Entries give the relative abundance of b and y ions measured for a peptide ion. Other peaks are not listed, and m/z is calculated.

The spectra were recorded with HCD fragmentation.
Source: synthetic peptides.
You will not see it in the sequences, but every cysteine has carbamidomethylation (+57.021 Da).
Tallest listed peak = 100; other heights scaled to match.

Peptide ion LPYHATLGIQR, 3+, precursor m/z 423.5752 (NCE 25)
175.119	3 "y1+"
208.634	1 "y3++"
211.144	2 "b2+"
237.145	1 "y4++"
256.137	1 "b4++"
291.655	2 "b5++"
293.687	3 "y5++"
303.178	11 "y2+"
342.179	5 "b6++"
344.211	1 "y6++"
379.730	1 "y7++"
398.721	1 "b7++"
416.262	7 "y3+"
427.232	1 "b8++"
448.259	37 "y8++"
473.283	46 "y4+"
511.266	3 "b4+"
529.791	18 "y9++"
578.317	100 "y10++"
582.303	2 "b5+"
586.367	16 "y5+"
683.351	9 "b6+"
687.415	14 "y6+"
758.452	21 "y7+"
796.435	1 "b7+"
853.457	3 "b8+"
895.511	8 "y8+"
966.541	1 "b9+"
1058.574	1 "y9+"

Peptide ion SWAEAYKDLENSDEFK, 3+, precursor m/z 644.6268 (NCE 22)
147.113	1 "y1+"
274.119	35 "b2+"
294.181	2 "y2+"
345.156	6 "b3+"
370.167	1 "y6++"
423.224	1 "y3+"
434.688	1 "y7++"
474.198	2 "b4+"
476.214	1 "b8++"
491.230	1 "y8++"
532.756	1 "b9++"
538.251	1 "y4+"
545.235	1 "b5+"
548.743	1 "y9++"
597.277	1 "b10++"
612.791	2 "y10++"
625.283	2 "y5+"
654.299	1 "b11++"
694.322	7 "y11++"
697.815	1 "b12++"
708.299	1 "b6+"
729.841	14 "y12++"
739.326	5 "y6+"
794.362	23 "y13++"
819.850	1 "b14++"
829.881	100 "y14++"
836.394	1 "b7+"
868.368	3 "y7+"
922.921	1 "y15++"
951.421	1 "b8+"
981.452	1 "y8+"
1064.505	1 "b9+"
1096.479	1 "y9+"
1193.547	1 "b10+"
1224.574	1 "y10+"
1387.638	1 "y11+"

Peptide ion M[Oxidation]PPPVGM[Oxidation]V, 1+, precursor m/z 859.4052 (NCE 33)
245.095	8 "b2+"
265.122	2 "y2+"
322.143	3 "y3+"
342.148	12 "b3+"
439.201	2 "b4+"
518.264	15 "y5+"
538.269	8 "b5+"
595.291	5 "b6+"
615.317	100 "y6+"
712.370	30 "y7+"